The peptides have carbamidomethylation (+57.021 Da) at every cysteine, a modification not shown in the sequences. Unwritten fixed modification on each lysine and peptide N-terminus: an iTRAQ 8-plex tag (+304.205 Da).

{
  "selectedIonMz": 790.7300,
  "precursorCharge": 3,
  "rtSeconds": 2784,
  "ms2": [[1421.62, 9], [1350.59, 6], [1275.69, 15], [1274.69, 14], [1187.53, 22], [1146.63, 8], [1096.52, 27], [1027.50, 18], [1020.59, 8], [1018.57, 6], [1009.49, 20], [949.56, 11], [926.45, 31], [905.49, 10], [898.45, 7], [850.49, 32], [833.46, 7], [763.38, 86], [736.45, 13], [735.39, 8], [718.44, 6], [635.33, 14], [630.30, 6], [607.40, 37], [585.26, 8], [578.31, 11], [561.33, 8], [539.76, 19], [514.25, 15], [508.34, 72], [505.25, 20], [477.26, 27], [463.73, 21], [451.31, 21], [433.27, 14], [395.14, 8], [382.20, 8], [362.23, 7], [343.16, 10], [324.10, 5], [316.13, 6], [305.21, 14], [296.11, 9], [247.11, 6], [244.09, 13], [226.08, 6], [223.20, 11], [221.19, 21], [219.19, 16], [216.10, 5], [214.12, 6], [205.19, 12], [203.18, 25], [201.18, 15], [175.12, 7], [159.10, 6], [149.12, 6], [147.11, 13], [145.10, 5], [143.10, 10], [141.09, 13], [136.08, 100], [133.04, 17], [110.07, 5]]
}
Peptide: GDTGQYTCYAVNEVGK
Estimated probability: 0.99
Calculated monoisotopic mass: 2369.1783 Da; Mass error: -4.3 ppm; Share of listed intensity explained: 62%; Bonds covered: 15 of 15; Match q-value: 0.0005; Measured neutral mass: 2369.168 Da; Order not fixed by the main ion series: none
Labelled peaks: [(133.04, "imm(C(cam))"), (136.08, "imm(Y)"), (214.12, "internal-VN"), (216.10, "internal-NE-CO"), (226.08, "internal-NE-H2O"), (244.09, "internal-NE"), (296.11, "internal-CY-CO"), (324.10, "internal-CY"), (362.23, "b1"), (395.14, "internal-CYA"), (451.31, "y1"), (477.26, "b2"), (508.34, "y2"), (578.31, "b3"), (607.40, "y3"), (635.33, "b4"), (718.44, "y4-H2O"), (735.39, "a5"), (736.45, "y4"), (763.38, "b5"), (833.46, "y5-NH3"), (850.49, "y5"), (898.45, "a6"), (926.45, "b6"), (949.56, "y6"), (1009.49, "b7-H2O"), (1020.59, "y7"), (1027.50, "b7"), (1187.53, "b8"), (1350.59, "b9"), (1421.62, "b10")]

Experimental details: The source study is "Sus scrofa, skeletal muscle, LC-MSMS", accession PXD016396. Species of origin: Sus scrofa domesticus. Experimental condition: run type: fraction series; strain: Duroc x Landrace x Large White crossbred; material: longissimus dorsi skeletal muscle; multiplexed diets: control (1.31% lysine), lysine deficiency (0.83% lysine), lysine rescue, pooled reference; fraction: 10. The proteins underwent trypsin digestion. Spectra were recorded on Orbitrap Fusion using HCD fragmentation.